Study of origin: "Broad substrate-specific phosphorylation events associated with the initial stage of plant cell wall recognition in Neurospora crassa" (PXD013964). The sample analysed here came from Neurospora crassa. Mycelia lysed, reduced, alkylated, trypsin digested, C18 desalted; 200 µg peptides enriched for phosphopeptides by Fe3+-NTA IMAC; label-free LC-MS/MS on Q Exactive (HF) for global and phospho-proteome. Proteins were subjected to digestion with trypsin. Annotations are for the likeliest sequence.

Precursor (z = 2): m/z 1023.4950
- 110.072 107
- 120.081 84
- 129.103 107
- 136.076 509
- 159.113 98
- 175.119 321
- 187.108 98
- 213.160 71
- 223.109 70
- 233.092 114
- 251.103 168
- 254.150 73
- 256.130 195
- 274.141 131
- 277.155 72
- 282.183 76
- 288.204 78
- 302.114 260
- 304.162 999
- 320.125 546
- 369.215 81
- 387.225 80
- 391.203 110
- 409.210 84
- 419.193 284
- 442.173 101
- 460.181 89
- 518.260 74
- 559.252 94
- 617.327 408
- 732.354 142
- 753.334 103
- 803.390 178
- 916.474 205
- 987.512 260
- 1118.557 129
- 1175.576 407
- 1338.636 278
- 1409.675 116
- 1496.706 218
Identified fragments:
y1 175.119
y2 304.162
y3 419.193
y4 518.260
y5 617.327
y6 732.354
y7 803.390
y8 916.474
y9 987.512
y10 1118.557
y11 1175.576
y12 1338.636
y13 1409.675
y14 1496.706
b2 251.103
b2-H2O 233.092
b3-H2O 320.125
a2 223.109
internal SV-CO 159.113
internal SV 187.108
internal VL 213.160
internal SSV-H2O 256.130
internal SSV 274.141
internal SSVL 387.225
imm(Y) 136.076
Assignment: YSSVLSAYGMALADVVDER, confident
Formula: C89H140N22O31S
Theoretical neutral mass: 2044.9776 Da
Cleavages seen: 15 of 18
From protein: 5-oxoprolinase (NCU04569, V5INS7)
Location: 538-556
Neutral mass: 2044.975 Da